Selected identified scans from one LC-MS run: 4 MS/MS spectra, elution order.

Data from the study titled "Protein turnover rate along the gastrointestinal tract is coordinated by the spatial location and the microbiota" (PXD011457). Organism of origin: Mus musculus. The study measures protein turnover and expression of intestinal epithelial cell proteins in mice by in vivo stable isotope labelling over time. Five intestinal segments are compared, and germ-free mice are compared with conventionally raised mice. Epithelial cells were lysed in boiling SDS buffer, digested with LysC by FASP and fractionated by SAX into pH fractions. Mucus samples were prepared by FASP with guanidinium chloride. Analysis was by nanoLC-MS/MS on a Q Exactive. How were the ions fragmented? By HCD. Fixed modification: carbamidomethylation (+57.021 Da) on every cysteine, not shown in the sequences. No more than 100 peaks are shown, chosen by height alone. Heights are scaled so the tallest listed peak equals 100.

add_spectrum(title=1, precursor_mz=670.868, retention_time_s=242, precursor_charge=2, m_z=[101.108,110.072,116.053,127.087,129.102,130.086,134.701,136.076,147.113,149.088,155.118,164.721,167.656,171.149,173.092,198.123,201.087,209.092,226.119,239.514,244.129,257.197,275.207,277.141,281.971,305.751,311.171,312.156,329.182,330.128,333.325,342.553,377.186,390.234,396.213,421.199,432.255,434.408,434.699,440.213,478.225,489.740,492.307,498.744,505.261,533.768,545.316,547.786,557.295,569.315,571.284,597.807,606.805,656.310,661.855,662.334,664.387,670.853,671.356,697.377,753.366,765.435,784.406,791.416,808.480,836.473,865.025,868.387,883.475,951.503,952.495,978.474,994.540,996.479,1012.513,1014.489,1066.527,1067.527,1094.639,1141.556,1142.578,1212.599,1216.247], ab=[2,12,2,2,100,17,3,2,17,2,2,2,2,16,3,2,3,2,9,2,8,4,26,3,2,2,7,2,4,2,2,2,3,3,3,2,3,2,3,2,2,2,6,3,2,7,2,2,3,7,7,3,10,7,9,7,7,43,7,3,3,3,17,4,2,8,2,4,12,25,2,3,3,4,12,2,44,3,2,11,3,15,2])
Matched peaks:
* 101.108 = imm. K
* 110.072 = imm. H
* 129.102 = y1-H2O
* 130.086 = y1-NH3
* 147.113 = y1
* 171.149 = a2
* 226.119 = int. ATA-H2O
* 244.129 = int. ATA
* 257.197 = y2-H2O
* 275.207 = y2
* 390.234 = y3
* 492.307 = b4
* 505.261 = y4
* 533.768 = b10++
* 661.855 = prec-H2O++
* 664.387 = b6
* 765.435 = b7
* 808.480 = a8
* 836.473 = b8
* 951.503 = b9
* 1066.527 = b10
* 1067.527 = b10 iso1
Assignment: VVHRTATADDKK
Confidence in the match: secure
Another precursor seems to contribute: KAEEVSQHREK, 2+, precursor 670.85. Ions: b3 329.182, y3 432.255, b5 557.295, y4 569.315, y5 697.377, y6 784.406, y7 883.475, y8 1012.513, y9 1141.556, y10 1212.599

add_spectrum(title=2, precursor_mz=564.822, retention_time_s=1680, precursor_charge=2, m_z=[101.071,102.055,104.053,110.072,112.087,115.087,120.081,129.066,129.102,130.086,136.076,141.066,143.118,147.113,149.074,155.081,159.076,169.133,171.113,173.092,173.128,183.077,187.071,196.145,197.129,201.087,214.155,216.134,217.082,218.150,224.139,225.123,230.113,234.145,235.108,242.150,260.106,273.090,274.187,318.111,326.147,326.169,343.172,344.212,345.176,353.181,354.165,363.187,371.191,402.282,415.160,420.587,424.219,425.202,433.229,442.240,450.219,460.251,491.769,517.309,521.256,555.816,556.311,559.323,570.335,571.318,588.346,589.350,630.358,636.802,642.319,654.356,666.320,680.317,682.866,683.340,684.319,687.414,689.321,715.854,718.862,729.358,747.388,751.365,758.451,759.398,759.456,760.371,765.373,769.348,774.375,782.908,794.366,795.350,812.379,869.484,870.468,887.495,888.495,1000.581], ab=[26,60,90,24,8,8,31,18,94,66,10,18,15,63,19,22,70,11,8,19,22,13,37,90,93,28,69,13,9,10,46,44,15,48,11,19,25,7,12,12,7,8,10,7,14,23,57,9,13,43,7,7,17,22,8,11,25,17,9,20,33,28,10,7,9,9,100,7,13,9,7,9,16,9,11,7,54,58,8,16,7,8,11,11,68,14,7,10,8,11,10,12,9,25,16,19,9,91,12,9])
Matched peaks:
* 101.071 = a1
* 102.055 = imm. E
* 112.087 = imm. R-NH3
* 129.102 = y1-H2O
* 130.086 = y1-NH3
* 143.118 = int. AV-CO
* 147.113 = y1
* 171.113 = int. AV
* 173.092 = int. EA-CO
* 183.077 = int. EA-H2O
* 201.087 = int. EA
* 214.155 = a2
* 224.139 = b2-H2O
* 225.123 = b2-NH3
* 242.150 = b2
* 343.172 = int. ADR
* 344.212 = y6++
* 353.181 = b3-H2O
* 354.165 = b3-NH3
* 371.191 = b3
* 402.282 = y3
* 424.219 = b4-H2O
* 425.202 = b4-NH3
* 433.229 = b8-H2O++
* 442.240 = b8++
* 491.769 = b9++
* 517.309 = y4
* 555.816 = prec-H2O++
* 556.311 = prec-NH3++
* 570.335 = y5-H2O
* 571.318 = y5-NH3
* 588.346 = y5
* 589.350 = y5 iso1
* 687.414 = y6
* 758.451 = y7
* 759.456 = y7 iso1
* 869.484 = y8-H2O
* 870.468 = y8-NH3
* 887.495 = y8
* 888.495 = y8 iso1
* 1000.581 = y9
Assignment: QLEAVADRVK
Confidence in the match: secure
Another precursor seems to contribute: DAMQYASESK, 2+, precursor 565.25. Ions: b2 187.071, y2 234.145, b3 318.111, y3 363.187, y4 450.219, y5 521.256, y6 684.319, y7 812.379

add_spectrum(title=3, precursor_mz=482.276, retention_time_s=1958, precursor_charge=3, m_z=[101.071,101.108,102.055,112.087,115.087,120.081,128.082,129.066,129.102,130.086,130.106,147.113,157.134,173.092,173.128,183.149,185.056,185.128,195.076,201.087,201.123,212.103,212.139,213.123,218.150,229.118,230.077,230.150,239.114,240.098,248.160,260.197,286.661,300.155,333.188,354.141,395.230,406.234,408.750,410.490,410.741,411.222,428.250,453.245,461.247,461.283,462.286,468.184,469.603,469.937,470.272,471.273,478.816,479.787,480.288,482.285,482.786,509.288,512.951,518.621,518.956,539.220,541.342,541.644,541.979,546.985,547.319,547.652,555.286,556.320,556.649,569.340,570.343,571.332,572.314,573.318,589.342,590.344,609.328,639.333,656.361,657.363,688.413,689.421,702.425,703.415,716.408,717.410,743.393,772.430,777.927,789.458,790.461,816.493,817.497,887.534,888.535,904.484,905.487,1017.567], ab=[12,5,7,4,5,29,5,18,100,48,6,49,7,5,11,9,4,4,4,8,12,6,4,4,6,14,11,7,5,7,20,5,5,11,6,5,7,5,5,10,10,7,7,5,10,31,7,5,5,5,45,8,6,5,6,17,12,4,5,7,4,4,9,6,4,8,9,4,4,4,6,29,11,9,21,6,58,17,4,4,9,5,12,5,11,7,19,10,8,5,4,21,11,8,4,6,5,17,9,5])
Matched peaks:
* 101.071 = imm. Q
* 101.108 = a1
* 102.055 = imm. E
* 112.087 = imm. R-NH3
* 129.102 = y1-H2O
* 130.086 = y1-NH3
* 130.106 = y1-H2O iso1
* 147.113 = y1
* 201.123 = y2-NH3
* 218.150 = y2
* 286.661 = y5-NH3++
* 300.155 = int. VEA
* 395.230 = y7++
* 411.222 = b4-NH3
* 428.250 = b4
* 461.283 = y4
* 462.286 = y4 iso1
* 509.288 = y9++
* 571.332 = y5-H2O
* 572.314 = y5-NH3
* 573.318 = y5-NH3 iso1
* 589.342 = y5
* 590.344 = y5 iso1
* 609.328 = y11++
* 639.333 = b6-NH3
* 656.361 = b6
* 657.363 = b6 iso1
* 702.425 = y6
* 743.393 = b7
* 772.430 = y7-NH3
* 789.458 = y7
* 790.461 = y7 iso1
* 904.484 = y8
* 905.487 = y8 iso1
* 1017.567 = y9
Assignment: KVEALDSLQSRAK
Confidence in the match: secure

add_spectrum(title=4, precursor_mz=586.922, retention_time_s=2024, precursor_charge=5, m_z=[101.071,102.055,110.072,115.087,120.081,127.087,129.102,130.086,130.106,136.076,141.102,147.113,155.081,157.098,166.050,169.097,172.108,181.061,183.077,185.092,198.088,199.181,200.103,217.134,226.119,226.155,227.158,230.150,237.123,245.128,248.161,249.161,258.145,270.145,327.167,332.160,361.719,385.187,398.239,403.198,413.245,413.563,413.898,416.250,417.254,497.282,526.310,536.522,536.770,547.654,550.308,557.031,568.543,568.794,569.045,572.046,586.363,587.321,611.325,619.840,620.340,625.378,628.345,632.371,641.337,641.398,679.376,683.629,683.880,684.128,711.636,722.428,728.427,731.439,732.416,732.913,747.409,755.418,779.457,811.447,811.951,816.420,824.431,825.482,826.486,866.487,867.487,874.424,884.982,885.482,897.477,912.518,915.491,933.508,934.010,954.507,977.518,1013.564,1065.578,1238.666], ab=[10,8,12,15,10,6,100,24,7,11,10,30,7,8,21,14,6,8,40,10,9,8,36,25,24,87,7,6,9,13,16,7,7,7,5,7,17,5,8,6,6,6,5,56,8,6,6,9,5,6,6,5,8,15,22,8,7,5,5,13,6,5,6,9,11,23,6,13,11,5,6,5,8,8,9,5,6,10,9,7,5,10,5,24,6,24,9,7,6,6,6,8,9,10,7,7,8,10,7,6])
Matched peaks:
* 101.071 = imm. Q
* 120.081 = imm. F
* 129.102 = y1-H2O
* 130.086 = y1-NH3
* 130.106 = y1-H2O iso1
* 147.113 = y1
* 172.108 = a2
* 183.077 = b2-NH3
* 200.103 = b2
* 230.150 = y2-H2O
* 248.161 = y2
* 249.161 = y2 iso1
* 270.145 = int. PAT
* 327.167 = int. PQT
* 332.160 = int. PFS
* 398.239 = y4-H2O
* 403.198 = int. PFSA
* 413.245 = y8++
* 413.563 = y12+++
* 413.898 = y12+++ iso1
* 416.250 = y4
* 417.254 = y4 iso1
* 497.282 = int. PVRSG
* 611.325 = y12-NH3++
* 619.840 = y12++
* 620.340 = y12++ iso1
* 628.345 = int. PKPFSA
* 641.398 = y6
* 728.427 = y7
* 732.416 = y14++
* 732.913 = y14++ iso1
* 811.447 = y16++
* 811.951 = y16++ iso1
* 825.482 = y8
* 826.486 = y8 iso1
* 884.982 = y17++
* 885.482 = y17++ iso1
* 912.518 = y9
* 933.508 = y18++
* 934.010 = y18++ iso1
* 1013.564 = y10
* 1065.578 = b11
* 1238.666 = y12
Assignment: AQSGPVRSGPKPFSAPKPQTSPSPKPATK
Confidence in the match: secure